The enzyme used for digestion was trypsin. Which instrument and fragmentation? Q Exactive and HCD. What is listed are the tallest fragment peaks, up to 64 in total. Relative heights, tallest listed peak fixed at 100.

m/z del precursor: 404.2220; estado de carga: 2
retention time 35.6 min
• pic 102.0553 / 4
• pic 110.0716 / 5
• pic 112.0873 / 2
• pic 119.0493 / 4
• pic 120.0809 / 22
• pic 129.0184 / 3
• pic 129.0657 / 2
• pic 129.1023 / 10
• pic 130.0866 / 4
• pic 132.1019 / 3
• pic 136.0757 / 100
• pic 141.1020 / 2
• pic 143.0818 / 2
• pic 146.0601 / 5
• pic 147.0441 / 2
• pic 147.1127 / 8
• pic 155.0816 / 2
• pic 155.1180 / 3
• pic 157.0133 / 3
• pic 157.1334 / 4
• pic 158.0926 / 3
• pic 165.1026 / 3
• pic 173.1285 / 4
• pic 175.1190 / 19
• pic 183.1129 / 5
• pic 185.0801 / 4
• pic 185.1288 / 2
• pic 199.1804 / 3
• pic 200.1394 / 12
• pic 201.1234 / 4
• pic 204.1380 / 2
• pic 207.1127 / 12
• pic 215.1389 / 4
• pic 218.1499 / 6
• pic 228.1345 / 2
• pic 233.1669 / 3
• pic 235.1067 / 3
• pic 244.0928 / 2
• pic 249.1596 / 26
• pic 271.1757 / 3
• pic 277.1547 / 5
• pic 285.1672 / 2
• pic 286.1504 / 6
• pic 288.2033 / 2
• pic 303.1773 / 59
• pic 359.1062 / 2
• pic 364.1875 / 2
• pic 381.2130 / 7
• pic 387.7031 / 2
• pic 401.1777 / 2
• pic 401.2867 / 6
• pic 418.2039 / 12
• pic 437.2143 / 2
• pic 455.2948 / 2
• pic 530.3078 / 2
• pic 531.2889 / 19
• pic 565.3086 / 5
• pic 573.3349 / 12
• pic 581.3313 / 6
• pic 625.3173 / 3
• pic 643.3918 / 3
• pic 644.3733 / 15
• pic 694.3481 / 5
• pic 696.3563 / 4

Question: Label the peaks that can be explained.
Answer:
175.12	y1+
288.20	y2+
401.29	y3+
573.33	y5+
644.37	y6+
235.11	b2+
158.09	y1-NH3+
271.18	y2-NH3+
207.11	a2+
244.09	internal AGD
112.09	imm(R-NH3)
136.08	imm(Y)

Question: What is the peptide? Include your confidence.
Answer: {"YAGDIIR": "good, 95%"}

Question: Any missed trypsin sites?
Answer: No, none.

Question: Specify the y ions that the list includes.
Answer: y1, y2, y3, y5 and y6.